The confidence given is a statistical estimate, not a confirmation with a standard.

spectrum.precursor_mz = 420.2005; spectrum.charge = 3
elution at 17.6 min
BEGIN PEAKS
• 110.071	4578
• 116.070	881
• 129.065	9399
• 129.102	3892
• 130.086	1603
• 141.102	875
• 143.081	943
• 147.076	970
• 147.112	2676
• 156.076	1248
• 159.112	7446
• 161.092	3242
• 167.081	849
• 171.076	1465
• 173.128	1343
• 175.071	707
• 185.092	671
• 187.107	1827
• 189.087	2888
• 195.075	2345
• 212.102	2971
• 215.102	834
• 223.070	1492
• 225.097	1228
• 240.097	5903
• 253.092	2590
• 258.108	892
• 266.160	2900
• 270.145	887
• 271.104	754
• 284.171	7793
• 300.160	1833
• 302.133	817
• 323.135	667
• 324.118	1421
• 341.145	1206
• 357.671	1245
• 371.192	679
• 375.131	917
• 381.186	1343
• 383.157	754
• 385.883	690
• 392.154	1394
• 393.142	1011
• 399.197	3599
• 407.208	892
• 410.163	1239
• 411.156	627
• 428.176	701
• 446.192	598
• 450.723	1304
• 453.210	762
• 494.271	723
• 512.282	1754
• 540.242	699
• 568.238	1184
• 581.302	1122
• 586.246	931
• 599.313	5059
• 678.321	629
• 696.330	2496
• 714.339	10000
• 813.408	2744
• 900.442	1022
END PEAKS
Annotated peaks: 714.339 -> y(6) | 284.171 -> y(2) | 159.112 -> internal SV-28 | 240.097 -> b(2)-18 | 599.313 -> y(5) | 110.071 -> immonium H | 129.102 -> y(1)-18 | 399.197 -> y(3) | 161.092 -> internal TS-28 | 266.160 -> y(2)-18 | 189.087 -> internal TS | 813.408 -> y(7) | 147.112 -> y(1) | 253.092 -> internal DH | 696.330 -> y(6)-18 | 300.160 -> y(5)^2 | 187.107 -> internal SV | 512.282 -> y(4) | 130.086 -> y(1)-17 | 171.076 -> internal TS-18 | 381.186 -> y(3)-18 | 450.723 -> y(8)^2 | 357.671 -> y(6)^2 | 225.097 -> internal DH-28 | 341.145 -> b(3)-18 | 581.302 -> y(5)-18 | 900.442 -> y(8) | 258.108 -> b(2) | 407.208 -> y(7)^2 | 215.102 -> internal VD | 302.133 -> internal SVD | 453.210 -> internal SLDH | 494.271 -> y(4)-18 | 428.176 -> b(4)-18 | 446.192 -> b(4)
Peptide call: EQTSVDSLDHK
Confidence: very high
PTMs: none
Chemical formula: C51H83N15O22
Precursor error: -3.2 ppm
Explained intensity: 70%
Cleavages seen: 9 of 10
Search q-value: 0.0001

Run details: Cleavage enzyme: trypsin. Tandem mass spectra were obtained on Orbitrap Exploris 480 by means of HCD fragmentation.